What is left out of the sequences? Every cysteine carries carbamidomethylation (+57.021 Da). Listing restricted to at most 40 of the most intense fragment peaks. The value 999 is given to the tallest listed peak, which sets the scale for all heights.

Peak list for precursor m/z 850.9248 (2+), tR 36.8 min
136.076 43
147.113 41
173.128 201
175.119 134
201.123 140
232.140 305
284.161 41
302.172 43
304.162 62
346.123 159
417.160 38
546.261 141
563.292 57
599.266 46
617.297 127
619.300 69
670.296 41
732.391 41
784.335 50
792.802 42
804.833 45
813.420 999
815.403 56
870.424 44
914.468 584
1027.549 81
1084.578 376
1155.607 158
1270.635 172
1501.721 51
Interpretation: TVTEDAGLTPVAGAADGR
P(correct): 0.99
PTMs: none
Calculated mass: 1699.8377 Da
Bond coverage: 11 of 17
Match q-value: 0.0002
Protein: Hypothetical secreted protein (FRAAL5254, Q0RF63)
Location: 146-163
Order taken from the database: T1-V2, D5-A6, P10-V11, G13-D16
Explained peaks: 173.13 a2, 175.12 y1, 201.12 b2, 232.14 y2, 284.16 b3-H2O, 302.17 b3, 346.12 int. TED, 417.16 int. TEDA, 546.26 y6, 599.27 b6-H2O, 617.30 y7, 813.42 y9, 870.42 b9-H2O, 914.47 y10, 1027.55 y11, 1084.58 y12, 1155.61 b12, 1270.64 y14

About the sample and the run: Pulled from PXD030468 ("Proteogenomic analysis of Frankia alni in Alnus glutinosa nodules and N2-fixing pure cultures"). In terms of species, the sample is from Frankia alni. Sample conditions: strain: ACN14a. Enzymatic digestion was performed using trypsin. Instrument | Q Exactive HF.